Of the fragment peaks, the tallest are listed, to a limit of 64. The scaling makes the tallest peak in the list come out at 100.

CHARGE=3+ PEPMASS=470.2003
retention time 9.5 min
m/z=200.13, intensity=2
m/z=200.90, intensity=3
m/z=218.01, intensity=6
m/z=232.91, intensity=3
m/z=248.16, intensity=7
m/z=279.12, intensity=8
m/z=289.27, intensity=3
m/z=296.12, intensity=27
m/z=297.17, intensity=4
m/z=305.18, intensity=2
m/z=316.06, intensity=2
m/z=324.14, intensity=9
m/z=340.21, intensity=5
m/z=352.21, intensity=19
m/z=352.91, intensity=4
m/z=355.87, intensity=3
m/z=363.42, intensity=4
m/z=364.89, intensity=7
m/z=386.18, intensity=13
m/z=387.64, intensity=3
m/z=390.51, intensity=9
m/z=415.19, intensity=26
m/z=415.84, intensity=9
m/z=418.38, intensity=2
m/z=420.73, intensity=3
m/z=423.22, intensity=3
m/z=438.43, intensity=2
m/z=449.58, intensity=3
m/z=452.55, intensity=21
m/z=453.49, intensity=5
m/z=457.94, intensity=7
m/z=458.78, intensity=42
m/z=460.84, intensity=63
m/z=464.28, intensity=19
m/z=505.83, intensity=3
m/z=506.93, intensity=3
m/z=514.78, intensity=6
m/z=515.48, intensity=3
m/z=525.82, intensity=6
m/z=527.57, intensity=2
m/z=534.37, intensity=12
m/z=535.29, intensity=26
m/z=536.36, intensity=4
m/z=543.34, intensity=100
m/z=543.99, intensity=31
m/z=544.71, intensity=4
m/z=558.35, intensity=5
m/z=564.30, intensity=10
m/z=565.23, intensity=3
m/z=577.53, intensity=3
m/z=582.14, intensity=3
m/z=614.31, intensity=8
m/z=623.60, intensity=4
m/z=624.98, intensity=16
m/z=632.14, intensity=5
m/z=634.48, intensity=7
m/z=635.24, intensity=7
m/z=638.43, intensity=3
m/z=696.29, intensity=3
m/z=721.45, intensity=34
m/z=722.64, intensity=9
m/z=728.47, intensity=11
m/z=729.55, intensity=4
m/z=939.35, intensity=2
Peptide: C[Carbamidomethyl]YGSGGVNSHNEK (confidence 0.99)
Modified residues: carbamidomethylation on C1
Molecular formula: C56H85N19O22S
Precursor mass error: -3.3 ppm
Intensity explained: 36%
Bond coverage: 7 of 12
Species: Acetobacterium wieringae
Precursor neutral mass: 1407.579 Da
Identified fragments:
m/z=200.13, intensity=2, assignment=none
m/z=200.90, intensity=3, assignment=none
m/z=218.01, intensity=6, assignment=none
m/z=232.91, intensity=3, assignment=none
m/z=248.16, intensity=7, assignment=none
m/z=279.12, intensity=8, assignment=none
m/z=289.27, intensity=3, assignment=none
m/z=296.12, intensity=27, assignment=a2
m/z=297.17, intensity=4, assignment=none
m/z=305.18, intensity=2, assignment=none
m/z=316.06, intensity=2, assignment=none
m/z=324.14, intensity=9, assignment=b2
m/z=340.21, intensity=5, assignment=none
m/z=352.21, intensity=19, assignment=none
m/z=352.91, intensity=4, assignment=none
m/z=355.87, intensity=3, assignment=none
m/z=363.42, intensity=4, assignment=none
m/z=364.89, intensity=7, assignment=y6²⁺
m/z=386.18, intensity=13, assignment=none
m/z=387.64, intensity=3, assignment=none
m/z=390.51, intensity=9, assignment=y3
m/z=415.19, intensity=26, assignment=none
m/z=415.84, intensity=9, assignment=none
m/z=418.38, intensity=2, assignment=none
m/z=420.73, intensity=3, assignment=none
m/z=423.22, intensity=3, assignment=none
m/z=438.43, intensity=2, assignment=none
m/z=449.58, intensity=3, assignment=none
m/z=452.55, intensity=21, assignment=none
m/z=453.49, intensity=5, assignment=none
m/z=457.94, intensity=7, assignment=none
m/z=458.78, intensity=42, assignment=none
m/z=460.84, intensity=63, assignment=none
m/z=464.28, intensity=19, assignment=p-H2O³⁺
m/z=505.83, intensity=3, assignment=none
m/z=506.93, intensity=3, assignment=none
m/z=514.78, intensity=6, assignment=y10²⁺
m/z=515.48, intensity=3, assignment=none
m/z=525.82, intensity=6, assignment=none
m/z=527.57, intensity=2, assignment=none
m/z=534.37, intensity=12, assignment=y11-H2O²⁺
m/z=535.29, intensity=26, assignment=none
m/z=536.36, intensity=4, assignment=none
m/z=543.34, intensity=100, assignment=y11²⁺
m/z=543.99, intensity=31, assignment=none
m/z=544.71, intensity=4, assignment=none
m/z=558.35, intensity=5, assignment=none
m/z=564.30, intensity=10, assignment=b6-H2O
m/z=565.23, intensity=3, assignment=b6-H2O 13C
m/z=577.53, intensity=3, assignment=none
m/z=582.14, intensity=3, assignment=b6
m/z=614.31, intensity=8, assignment=y5
m/z=623.60, intensity=4, assignment=none
m/z=624.98, intensity=16, assignment=y12²⁺
m/z=632.14, intensity=5, assignment=none
m/z=634.48, intensity=7, assignment=none
m/z=635.24, intensity=7, assignment=none
m/z=638.43, intensity=3, assignment=none
m/z=696.29, intensity=3, assignment=none
m/z=721.45, intensity=34, assignment=none
m/z=722.64, intensity=9, assignment=none
m/z=728.47, intensity=11, assignment=y6
m/z=729.55, intensity=4, assignment=y6 13C
m/z=939.35, intensity=2, assignment=none

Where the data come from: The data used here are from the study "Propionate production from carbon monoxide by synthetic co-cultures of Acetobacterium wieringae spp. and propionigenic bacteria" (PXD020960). Organisms in this study: Acetobacterium wieringae and Anaerotignum neopropionicum DSM 3847. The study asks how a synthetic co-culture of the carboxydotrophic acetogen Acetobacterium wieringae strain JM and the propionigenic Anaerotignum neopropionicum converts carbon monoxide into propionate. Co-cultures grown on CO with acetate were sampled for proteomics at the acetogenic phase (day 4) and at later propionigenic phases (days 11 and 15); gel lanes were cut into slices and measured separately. Sample details: strain: Acetobacterium wieringae strain JM + Anaerotignum neopropionicum DSM 3847; material: cell pellet; treatment: carbon monoxide with 20 mM acetate; medium: basal medium with 1 mM formate, 0.1 g/L yeast extract, 20 mM acetate, CO/N2/CO2 (50:30:20) headspace; time: day 15; extract: SDS lysate, in-gel trypsin digest; fraction: gel slice 2. Proteins were proteolysed with trypsin. Spectra from LTQ Orbitrap, fragmentation method CID. Fragments were measured at unit resolution, so match them within 0.5 m/z.